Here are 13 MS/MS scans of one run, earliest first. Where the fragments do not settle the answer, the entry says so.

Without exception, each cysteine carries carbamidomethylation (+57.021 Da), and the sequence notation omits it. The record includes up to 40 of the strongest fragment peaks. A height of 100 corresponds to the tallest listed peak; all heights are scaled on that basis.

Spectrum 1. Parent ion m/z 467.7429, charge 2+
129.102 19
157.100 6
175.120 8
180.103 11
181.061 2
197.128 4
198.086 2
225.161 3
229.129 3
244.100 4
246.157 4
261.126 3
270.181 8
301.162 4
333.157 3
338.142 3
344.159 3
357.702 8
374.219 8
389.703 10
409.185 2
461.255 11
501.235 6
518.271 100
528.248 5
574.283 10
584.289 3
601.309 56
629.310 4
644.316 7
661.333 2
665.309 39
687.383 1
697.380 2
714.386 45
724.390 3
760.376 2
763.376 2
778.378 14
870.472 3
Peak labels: a(2) (129.102); b(2) (157.100); y(1) (175.120); y(2)-NH3 (229.129); y(2) (246.157); b(3) (270.181); y(6) 2+ (333.157); internal GSQA (344.159); y(7)-CH4SO 2+ (357.702); y(3) (374.219); y(7) 2+ (389.703); y(4) (461.255); y(5)-NH3 (501.235); y(5) (518.271); y(6)-CH4SO (601.309); y(6) (665.309); b(8) (760.376); y(7) (778.378)
Interpretation: GVLM[Oxidation]GSQAR, almost certain
Error: +1.1 ppm
Matched intensity: 71%
Backbone bonds with an ion: 7 of 8
Residues the ladder does not order: G1-V2

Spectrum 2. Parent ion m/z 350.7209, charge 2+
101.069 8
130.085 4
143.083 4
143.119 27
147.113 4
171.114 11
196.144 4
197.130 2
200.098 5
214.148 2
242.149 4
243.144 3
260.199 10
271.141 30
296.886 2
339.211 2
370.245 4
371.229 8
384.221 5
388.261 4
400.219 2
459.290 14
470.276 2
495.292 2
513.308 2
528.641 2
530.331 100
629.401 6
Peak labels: y(1)-NH3 (130.085); internal AA (143.083); a(2) (143.119); y(1) (147.113); b(2) (171.114); b(3) (242.149); y(2) (260.199); internal AAQ (271.141); y(3)-H2O (370.245); y(3)-NH3 (371.229); y(3) (388.261); y(4) (459.290); y(5)-NH3 (513.308); y(5) (530.331); y(6) (629.401)
Interpretation: AVAAQLK, almost certain
Error: -1.0 ppm
Matched intensity: 85%
Backbone bonds with an ion: 6 of 6
Residues the ladder does not order: none

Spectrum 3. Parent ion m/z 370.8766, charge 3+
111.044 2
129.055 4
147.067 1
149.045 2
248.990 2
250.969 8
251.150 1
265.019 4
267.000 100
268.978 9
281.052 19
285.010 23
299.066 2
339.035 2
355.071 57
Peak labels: b(2) (251.150)
Interpretation: LHVAAETEIK, about even

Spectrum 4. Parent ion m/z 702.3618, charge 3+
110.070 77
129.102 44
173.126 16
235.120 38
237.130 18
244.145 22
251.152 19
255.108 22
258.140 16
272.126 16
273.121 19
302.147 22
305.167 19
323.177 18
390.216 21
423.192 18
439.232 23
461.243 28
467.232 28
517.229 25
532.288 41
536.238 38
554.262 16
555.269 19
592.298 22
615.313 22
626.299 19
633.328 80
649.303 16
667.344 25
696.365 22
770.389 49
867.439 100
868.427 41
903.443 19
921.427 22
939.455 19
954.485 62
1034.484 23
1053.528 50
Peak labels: H immonium (110.070); internal PH (235.120); internal IH (251.152); internal QGS-H2O (255.108); internal QGS (273.121); y(3) (390.216); a(4) (439.232); y(4) (461.243); b(4) (467.232); y(5) (532.288); b(5)-H2O (536.238); b(5) (554.262); y(6)-H2O (615.313); y(6) (633.328); b(6) (667.344); parent-H2O 3+ (696.365); y(7) (770.389); y(8) (867.439); b(9)-H2O (921.427); b(9) (939.455); y(9) (954.485); y(10) (1053.528)
Interpretation: ESIHSIQGSIVSPHTAATNR, almost certain
Error: -1.2 ppm
Matched intensity: 68%
Backbone bonds with an ion: 12 of 19
Residues the ladder does not order: E1-H4, Q7-S9, T18-R20

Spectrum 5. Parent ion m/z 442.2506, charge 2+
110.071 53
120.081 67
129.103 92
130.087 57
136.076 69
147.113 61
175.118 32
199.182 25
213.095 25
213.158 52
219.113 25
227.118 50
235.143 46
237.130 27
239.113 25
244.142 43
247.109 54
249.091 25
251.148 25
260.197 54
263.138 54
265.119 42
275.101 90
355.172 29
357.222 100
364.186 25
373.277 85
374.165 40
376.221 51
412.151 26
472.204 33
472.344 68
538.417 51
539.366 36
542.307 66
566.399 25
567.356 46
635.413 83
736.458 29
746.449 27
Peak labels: y(1)-H2O (129.103); y(1)-NH3 (130.087); Y immonium (136.076); y(1) (147.113); b(2) (249.091); y(2) (260.197); internal TYV (364.186); y(3) (373.277); internal YVL (376.221); b(3) (412.151); y(4) (472.344); y(5) (635.413); y(6) (736.458)
Interpretation: M[Oxidation]TYVLIK, almost certain
Error: -2.1 ppm
Matched intensity: 38%
Backbone bonds with an ion: 6 of 6
Residues the ladder does not order: none

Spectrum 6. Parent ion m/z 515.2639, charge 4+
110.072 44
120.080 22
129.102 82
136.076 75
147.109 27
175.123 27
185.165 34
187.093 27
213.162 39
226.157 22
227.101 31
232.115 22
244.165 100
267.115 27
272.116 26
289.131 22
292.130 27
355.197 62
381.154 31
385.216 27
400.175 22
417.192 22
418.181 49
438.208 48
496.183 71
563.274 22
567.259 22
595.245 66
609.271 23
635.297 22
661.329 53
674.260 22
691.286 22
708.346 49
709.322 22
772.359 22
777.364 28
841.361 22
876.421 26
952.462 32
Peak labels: H immonium (110.072); y(1)-H2O (129.102); Y immonium (136.076); a(2) (185.165); b(2) (213.162); y(2)-H2O (226.157); y(2) (244.165); y(3)-H2O (355.197); internal NHE (381.154); internal QCK (417.192); y(5) (661.329); y(6)-NH3 (772.359); y(7) (952.462)
Interpretation: LVVDNHEISVYQCKEPK, highly likely
Error: +0.6 ppm
Matched intensity: 43%
Backbone bonds with an ion: 4 of 16
Residues the ladder does not order: L1-V2, V3-V10, Y11-Q12, C13-E15, P16-K17

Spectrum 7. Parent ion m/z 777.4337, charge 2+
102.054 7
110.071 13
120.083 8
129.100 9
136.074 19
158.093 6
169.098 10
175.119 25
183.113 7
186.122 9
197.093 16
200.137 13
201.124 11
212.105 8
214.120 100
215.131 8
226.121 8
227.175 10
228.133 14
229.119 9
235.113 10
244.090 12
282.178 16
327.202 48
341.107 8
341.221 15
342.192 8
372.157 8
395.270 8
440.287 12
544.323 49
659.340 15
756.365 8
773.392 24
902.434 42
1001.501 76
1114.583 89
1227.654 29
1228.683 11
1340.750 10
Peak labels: E immonium (102.054); y(1)-NH3 (158.093); y(1) (175.119); a(2) (186.122); b(2)-NH3 (197.093); internal NI-CO (200.137); internal VE-CO (201.124); b(2) (214.120); internal IL (227.175); internal NI (228.133); internal VE (229.119); internal EN (244.090); b(3) (327.202); internal NIL (341.221); b(4) (440.287); y(4) (544.323); y(5) (659.340); y(6)-NH3 (756.365); y(6) (773.392); y(7) (902.434); y(8) (1001.501); y(9) (1114.583); y(10) (1227.654); y(11) (1340.750)
Interpretation: VNILLVENDQQLR, almost certain
Error: -2.9 ppm
Matched intensity: 80%
Backbone bonds with an ion: 9 of 12
Residues the ladder does not order: V1-N2, Q10-L12

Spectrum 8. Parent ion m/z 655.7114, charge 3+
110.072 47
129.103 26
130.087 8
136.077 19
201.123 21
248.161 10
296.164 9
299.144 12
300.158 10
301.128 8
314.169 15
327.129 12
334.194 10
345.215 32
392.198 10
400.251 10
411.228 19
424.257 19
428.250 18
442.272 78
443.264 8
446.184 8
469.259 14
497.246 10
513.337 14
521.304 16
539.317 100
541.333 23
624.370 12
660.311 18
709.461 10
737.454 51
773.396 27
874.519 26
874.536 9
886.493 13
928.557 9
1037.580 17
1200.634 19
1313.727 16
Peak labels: H immonium (110.072); y(1)-H2O (129.103); y(1)-NH3 (130.087); Y immonium (136.077); y(2) (248.161); internal ADI (300.158); internal HY (301.128); y(3) (345.215); b(4)-NH3 (411.228); y(4)-H2O (424.257); b(4) (428.250); y(4) (442.272); a(5) (513.337); y(5)-H2O (521.304); y(5) (539.317); b(5) (541.333); internal PVHYY (660.311); a(7) (709.461); b(7) (737.454); internal PVHYYL (773.396); b(8) (874.519); y(8) (928.557); b(9) (1037.580); b(10) (1200.634); b(11) (1313.727)
Interpretation: KADIIPVHYYLIPPPTK, almost certain
Error: -0.6 ppm
Matched intensity: 79%
Backbone bonds with an ion: 11 of 16
Residues the ladder does not order: K1-I4, P6-V7, T16-K17

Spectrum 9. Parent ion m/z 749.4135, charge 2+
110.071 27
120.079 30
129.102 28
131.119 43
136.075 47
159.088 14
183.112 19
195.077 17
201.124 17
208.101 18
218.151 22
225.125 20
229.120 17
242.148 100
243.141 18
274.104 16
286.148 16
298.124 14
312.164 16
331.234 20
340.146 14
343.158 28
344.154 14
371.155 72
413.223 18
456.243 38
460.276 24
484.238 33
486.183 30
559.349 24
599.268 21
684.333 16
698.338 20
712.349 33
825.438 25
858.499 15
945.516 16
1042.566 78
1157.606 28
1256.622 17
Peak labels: y(1)-H2O (129.102); y(2)-NH3 (201.124); y(2) (218.151); b(2)-NH3 (225.125); b(2) (242.148); internal SGE (274.104); y(3) (331.234); internal PSGE (371.155); b(4) (456.243); y(4) (460.276); internal PSGEI (484.238); y(5) (559.349); y(8) (858.499); y(9) (945.516); y(10) (1042.566); y(11) (1157.606)
Interpretation: LQVDPSGEIVELAK, almost certain
Error: +2.6 ppm
Matched intensity: 51%
Backbone bonds with an ion: 9 of 13
Residues the ladder does not order: L1-Q2, G7-I9, A13-K14

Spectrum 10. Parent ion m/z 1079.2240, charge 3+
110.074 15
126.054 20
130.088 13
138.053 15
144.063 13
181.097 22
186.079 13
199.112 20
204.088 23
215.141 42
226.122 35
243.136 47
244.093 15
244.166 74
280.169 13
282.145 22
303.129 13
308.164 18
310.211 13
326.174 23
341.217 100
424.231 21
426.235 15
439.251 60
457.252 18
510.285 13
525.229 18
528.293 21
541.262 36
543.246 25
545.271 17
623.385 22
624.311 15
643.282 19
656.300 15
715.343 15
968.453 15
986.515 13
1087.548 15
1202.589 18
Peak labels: y(1)-NH3 (130.088); a(2) (215.141); b(2) (243.136); internal QD (244.093); y(2) (244.166); internal SQS (303.129); y(3) (341.217); internal PTVQ (426.235); b(4)-H2O (439.251); internal PTVQD (541.262); b(6)-H2O (623.385); y(9) (986.515); y(10) (1087.548); y(11) (1202.589)
Interpretation: LELTIAPQPTTGGELSPTVQDTTSQSLEPPK, about even

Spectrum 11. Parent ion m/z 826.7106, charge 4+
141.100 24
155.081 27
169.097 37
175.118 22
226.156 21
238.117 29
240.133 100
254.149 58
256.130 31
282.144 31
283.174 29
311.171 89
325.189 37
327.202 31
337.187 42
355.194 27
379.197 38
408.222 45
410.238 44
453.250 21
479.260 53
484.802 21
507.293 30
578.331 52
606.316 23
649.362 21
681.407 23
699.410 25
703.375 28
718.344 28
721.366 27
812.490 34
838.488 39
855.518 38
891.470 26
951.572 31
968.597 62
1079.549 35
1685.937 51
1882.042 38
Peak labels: internal AP-CO (141.100); internal PG (155.081); internal AP (169.097); y(1) (175.118); internal PTG-H2O (238.117); b(3) (240.133); internal PGV (254.149); internal PTG (256.130); internal PPS (282.144); a(4) (283.174); b(4) (311.171); internal PGVA (325.189); internal APAP (337.187); internal VPTG (355.194); internal PPPS (379.197); b(5) (408.222); internal PAAAV (410.238); b(6) (479.260); y(8) 2+ (484.802); internal PAAAVP (507.293); internal PISNIR (681.407); y(7)-NH3 (838.488); y(7) (855.518); y(8)-NH3 (951.572); y(8) (968.597); y(15) (1685.937); y(17) (1882.042)
Interpretation: AAPAPAAAVPPPSPGVAPVPTGVFTDIPISNIRR, highly likely
Error: -0.2 ppm
Matched intensity: 75%
Backbone bonds with an ion: 9 of 33
Residues the ladder does not order: A1-P3, A7-A17, P18-V19, P20-D26, P28-R33

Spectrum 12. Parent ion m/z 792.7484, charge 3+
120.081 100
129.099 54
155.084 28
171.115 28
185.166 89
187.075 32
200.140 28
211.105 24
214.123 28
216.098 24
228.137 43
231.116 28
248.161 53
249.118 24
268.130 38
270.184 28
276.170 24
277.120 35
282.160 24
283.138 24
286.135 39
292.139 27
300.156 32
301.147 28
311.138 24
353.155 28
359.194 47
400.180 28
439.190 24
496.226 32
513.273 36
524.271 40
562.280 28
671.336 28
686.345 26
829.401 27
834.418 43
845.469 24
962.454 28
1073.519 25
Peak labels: F immonium (120.081); a(2) (185.166); y(2) (248.161); b(3) (270.184); internal LGE (300.156); y(3)-H2O (359.194); internal GEVN (400.180); y(4) (524.271); y(5) (671.336); y(6) (834.418); y(7) (962.454); y(8)-NH3 (1073.519)
Interpretation: VLGEVNINNSVFKQYFFETK, highly likely
Error: +3.0 ppm
Matched intensity: 40%
Backbone bonds with an ion: 6 of 19
Residues the ladder does not order: V1-G3, E4-K13, F17-E18, T19-K20

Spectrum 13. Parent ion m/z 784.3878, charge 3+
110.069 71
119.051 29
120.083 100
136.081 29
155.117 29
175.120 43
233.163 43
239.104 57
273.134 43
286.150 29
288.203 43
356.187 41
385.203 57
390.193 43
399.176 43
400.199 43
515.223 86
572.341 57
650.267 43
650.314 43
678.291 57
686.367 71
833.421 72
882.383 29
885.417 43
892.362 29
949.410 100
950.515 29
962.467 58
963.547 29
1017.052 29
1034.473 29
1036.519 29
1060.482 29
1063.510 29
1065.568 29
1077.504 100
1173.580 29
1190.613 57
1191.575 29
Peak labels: H immonium (110.069); F immonium (120.083); y(1) (175.120); y(2) (288.203); internal FNH (399.176); internal YVH (400.199); b(4) (515.223); y(4) (572.341); b(5) (678.291); y(5) (686.367); b(8) (949.410); y(7) (962.467); y(8)-NH3 (1060.482); y(8) (1077.504); y(9)-NH3 (1173.580); y(9) (1190.613)
Interpretation: DYVHYVDGLVLDEFNHFIR, almost certain
Error: +1.4 ppm
Matched intensity: 53%
Backbone bonds with an ion: 10 of 18
Residues the ladder does not order: D1-H4, V6-G8, L9-V10, E13-F14, H16-F17

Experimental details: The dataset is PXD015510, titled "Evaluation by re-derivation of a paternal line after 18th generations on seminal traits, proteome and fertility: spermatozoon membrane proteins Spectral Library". The sample comes from Oryctolagus cuniculus cuniculus. The study asks whether 18 generations of selection for daily growth in a paternal rabbit line changed seminal traits, seminal plasma and sperm proteome, and fertility, comparing two groups re-derived from vitrified embryos. This dataset is the spectral library for spermatozoon membrane proteins, built from a pool of all membrane samples. Experimental condition: strain: paternal line R; material: spermatozoa. The sample was digested using trypsin. Data acquired on TripleTOF 5600.